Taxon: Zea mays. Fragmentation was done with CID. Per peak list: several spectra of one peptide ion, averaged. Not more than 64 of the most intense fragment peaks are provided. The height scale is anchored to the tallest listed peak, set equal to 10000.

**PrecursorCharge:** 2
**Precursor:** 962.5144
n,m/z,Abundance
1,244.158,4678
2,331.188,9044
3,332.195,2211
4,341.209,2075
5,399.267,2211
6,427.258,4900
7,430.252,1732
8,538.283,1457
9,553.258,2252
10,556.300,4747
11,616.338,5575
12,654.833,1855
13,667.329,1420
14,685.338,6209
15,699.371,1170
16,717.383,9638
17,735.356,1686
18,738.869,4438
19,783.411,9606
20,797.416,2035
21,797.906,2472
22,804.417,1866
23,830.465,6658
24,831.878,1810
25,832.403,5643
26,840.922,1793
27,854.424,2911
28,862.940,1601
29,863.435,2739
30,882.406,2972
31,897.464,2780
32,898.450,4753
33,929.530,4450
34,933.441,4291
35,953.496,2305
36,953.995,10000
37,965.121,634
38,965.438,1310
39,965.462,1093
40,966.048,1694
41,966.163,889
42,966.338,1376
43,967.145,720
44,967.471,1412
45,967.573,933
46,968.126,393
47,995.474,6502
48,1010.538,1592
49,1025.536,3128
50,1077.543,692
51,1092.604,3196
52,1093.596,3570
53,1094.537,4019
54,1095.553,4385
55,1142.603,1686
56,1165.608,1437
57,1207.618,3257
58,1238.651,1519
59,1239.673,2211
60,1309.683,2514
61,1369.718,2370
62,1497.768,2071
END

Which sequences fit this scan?
KAQVEEFYVITWVSPK
Assignment confidence: 0.99

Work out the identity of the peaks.
244.158 y2
331.188 y3
332.195 y3+i
399.267 a4
427.258 b4
430.252 y4
538.283 b5-H2O
556.300 b5
616.338 y5
654.833 b11^2
667.329 b6-H2O
685.338 b6
699.371 y6-H2O
717.383 y6
738.869 b12-H2O^2
797.416 b13^2
797.906 b13^2+i
804.417 a7
830.465 y7
832.403 b7
840.922 b14^2
854.424 y14-NH3^2
862.940 y14^2
863.435 y14^2+i
898.450 y15^2
929.530 y8
953.496 precursor-H2O^2
953.995 precursor-NH3^2
967.471 a8
995.474 b8
1092.604 y9
1093.596 y9+i
1094.537 b9
1095.553 b9+i
1207.618 b10
1239.673 y10
1497.768 y12

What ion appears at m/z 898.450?
The signal at m/z 898.450 is annotated y15^2: the last 15 residues (AQVEEFYVITWVSPK), charge 2+.